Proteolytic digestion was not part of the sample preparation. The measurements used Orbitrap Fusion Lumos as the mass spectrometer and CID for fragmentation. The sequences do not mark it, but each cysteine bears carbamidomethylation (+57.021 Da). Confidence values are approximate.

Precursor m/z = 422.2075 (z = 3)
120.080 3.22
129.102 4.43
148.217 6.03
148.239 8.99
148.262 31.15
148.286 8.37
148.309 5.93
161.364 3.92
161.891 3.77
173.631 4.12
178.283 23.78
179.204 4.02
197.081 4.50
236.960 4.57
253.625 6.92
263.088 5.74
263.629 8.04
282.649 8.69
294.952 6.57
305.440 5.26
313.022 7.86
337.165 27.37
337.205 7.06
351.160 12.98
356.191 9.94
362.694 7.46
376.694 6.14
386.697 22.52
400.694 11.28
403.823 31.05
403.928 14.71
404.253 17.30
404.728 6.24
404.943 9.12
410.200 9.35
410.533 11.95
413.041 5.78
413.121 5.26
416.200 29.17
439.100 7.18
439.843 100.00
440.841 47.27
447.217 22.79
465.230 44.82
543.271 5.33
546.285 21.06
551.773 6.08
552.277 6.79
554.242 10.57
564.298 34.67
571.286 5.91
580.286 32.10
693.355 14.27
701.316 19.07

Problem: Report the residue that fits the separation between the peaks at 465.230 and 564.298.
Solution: A gap of 99.068 fits valine (V), residue mass 99.068.

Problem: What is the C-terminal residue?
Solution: Serine [S].

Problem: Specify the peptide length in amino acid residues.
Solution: 11 residues.

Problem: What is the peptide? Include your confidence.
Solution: YKMMFVKSSGS
Probability correct: 0.98

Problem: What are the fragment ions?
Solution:
465.230 → y5
564.298 → y6
580.286 → b10^2+
416.200 → prec-18^3+
447.217 → y5-18
546.285 → y6-18
701.316 → b5
693.355 → y7-18
351.160 → b5^2+
400.694 → b6^2+
554.242 → b4
356.191 → y7^2+
282.649 → y6^2+
552.277 → b9^2+ isotope
551.773 → b9^2+
571.286 → b10-18^2+
120.080 → immonium F

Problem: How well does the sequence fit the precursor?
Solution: Calculated m/z 422.2070 implies an error of +1.2 ppm.

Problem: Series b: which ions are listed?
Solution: b4, b5, b6, b9 and b10.